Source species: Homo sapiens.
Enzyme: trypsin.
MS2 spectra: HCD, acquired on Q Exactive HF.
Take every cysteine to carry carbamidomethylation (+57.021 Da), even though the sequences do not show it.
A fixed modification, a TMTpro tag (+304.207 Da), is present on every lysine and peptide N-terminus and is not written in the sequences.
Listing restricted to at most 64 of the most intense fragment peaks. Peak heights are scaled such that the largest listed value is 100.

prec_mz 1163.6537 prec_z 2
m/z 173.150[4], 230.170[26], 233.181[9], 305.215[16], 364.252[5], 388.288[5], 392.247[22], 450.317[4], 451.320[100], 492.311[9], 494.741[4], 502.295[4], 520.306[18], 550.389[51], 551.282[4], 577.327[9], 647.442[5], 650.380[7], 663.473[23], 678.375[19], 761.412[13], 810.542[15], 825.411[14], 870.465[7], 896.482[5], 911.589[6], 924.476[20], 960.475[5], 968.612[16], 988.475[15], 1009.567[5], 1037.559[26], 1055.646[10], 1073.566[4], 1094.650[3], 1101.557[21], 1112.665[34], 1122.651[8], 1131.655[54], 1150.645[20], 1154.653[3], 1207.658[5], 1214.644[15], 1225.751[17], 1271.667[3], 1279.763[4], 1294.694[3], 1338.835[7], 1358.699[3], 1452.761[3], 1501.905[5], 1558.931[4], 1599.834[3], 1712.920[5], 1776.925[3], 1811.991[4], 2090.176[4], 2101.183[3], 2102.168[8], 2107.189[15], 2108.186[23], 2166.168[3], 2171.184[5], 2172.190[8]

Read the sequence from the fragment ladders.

Since the precursor at m/z 1163.6537 has charge 2+, its neutral mass is 2325.293 Da.

y series, read from the C-terminus, beginning at water plus a proton (19.018):
y1 451.320: +432.302 = K(+304.21)
y2 550.389: +99.069 = V
y3 663.473: +113.084 = L/I
y4 810.542: +147.069 = F
y5 911.589: +101.047 = T
y6 968.612: +57.023 = G
y7 1055.646: +87.034 = S
y8 1112.665: +57.019 = G
y9 1225.751: +113.086 = L/I
y10 1338.835: +113.084 = L/I
y11 1501.905: +163.070 = Y
From the last y ion up to MH+: 824.40 = an open gap

Beginning at a proton (1.007), read the b ions from the N-terminus:
b1 392.247: +391.240 = S with the terminal +304.21
b2 520.306: +128.059 = Q
b3 577.327: +57.021 = G
b4 678.375: +101.048 = T
b5 825.411: +147.036 = M(+15.99)
b6 988.475: +163.064 = Y
b7 1101.557: +113.082 = L/I
b8 1214.644: +113.087 = L/I
b9 1271.667: +57.023 = G
b10 1358.699: +87.032 = S
b? 1776.925: +418.226 = an open gap
Last b ion to whole peptide (MH+, less water): 531.36 = a gap that fits K(+304.21) + V (order open)

Matched peptide: SQGTM(ox)YLLGSGTFIVK. Calculated mass: 2325.290 Da. Telling L from I takes more than these masses.

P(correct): 0.99
Peak identities: intact tag = 305.215 | a(1) = 364.252 | b(1) = 392.247 | y(1) = 451.320 | a(2) = 492.311 | b(2)-H2O = 502.295 | b(2) = 520.306 | y(2) = 550.389 | b(3) = 577.327 | a(4) = 650.380 | y(3) = 663.473 | b(4) = 678.375 | b(5)-CH4SO = 761.412 | y(4) = 810.542 | b(5) = 825.411 | y(5) = 911.589 | b(6)-CH4SO = 924.476 | a(6) = 960.475 | y(6) = 968.612 | b(6) = 988.475 | b(7)-CH4SO = 1037.559 | y(7) = 1055.646 | a(7) = 1073.566 | y(8)-H2O = 1094.650 | b(7) = 1101.557 | y(8) = 1112.665 | parent-CH4SO^2+ = 1131.655 | b(8)-CH4SO = 1150.645 | parent-H2O^2+ = 1154.653 | b(9)-CH4SO = 1207.658 | b(8) = 1214.644 | y(9) = 1225.751 | b(9) = 1271.667 | b(10)-CH4SO = 1294.694 | y(10) = 1338.835 | b(10) = 1358.699 | b(12)-CH4SO = 1452.761 | y(11) = 1501.905 | b(13)-CH4SO = 1599.834 | b(14)-CH4SO = 1712.920 | b(14) = 1776.925 | b(15)-CH4SO = 1811.991